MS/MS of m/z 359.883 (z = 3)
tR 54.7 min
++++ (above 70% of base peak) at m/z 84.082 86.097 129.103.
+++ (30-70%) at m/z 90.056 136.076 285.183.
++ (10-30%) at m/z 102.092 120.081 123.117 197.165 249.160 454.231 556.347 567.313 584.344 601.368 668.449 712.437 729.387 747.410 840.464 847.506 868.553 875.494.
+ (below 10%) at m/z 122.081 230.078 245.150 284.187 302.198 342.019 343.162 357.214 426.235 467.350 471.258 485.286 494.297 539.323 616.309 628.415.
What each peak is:
90.06 → y1
494.30 → y4
357.21 → b3
471.26 → b4
584.34 → b5
712.44 → b6
875.49 → b7
454.23 → b4-NH3
567.31 → b5-NH3
556.35 → a5
847.51 → a7
539.32 → prec^2
343.16 → internal-LDN
84.08 → imm(K-NH3)
86.10 → imm(L/I)
136.08 → imm(Y)
Best candidate: KLDNIKYLA (prob. 99%)
PTMs: none
Calculated monoisotopic mass: 1076.6230 Da
Share of listed intensity explained: 55%
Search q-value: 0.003
Protein match: Mitochondrial calcium uniporter regulator 1 (MCUR1, Q96AQ8)
Protein's organism: Homo sapiens

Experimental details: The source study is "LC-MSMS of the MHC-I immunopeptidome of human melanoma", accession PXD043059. Organism(s): Homo sapiens. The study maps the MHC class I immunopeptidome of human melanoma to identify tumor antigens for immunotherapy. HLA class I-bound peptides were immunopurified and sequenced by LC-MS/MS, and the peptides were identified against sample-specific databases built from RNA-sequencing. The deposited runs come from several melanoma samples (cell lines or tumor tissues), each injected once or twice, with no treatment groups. Experimental condition: extract: MHC class I immunoprecipitated peptides. No protease was added before measurement. Which instrument? orbitrap.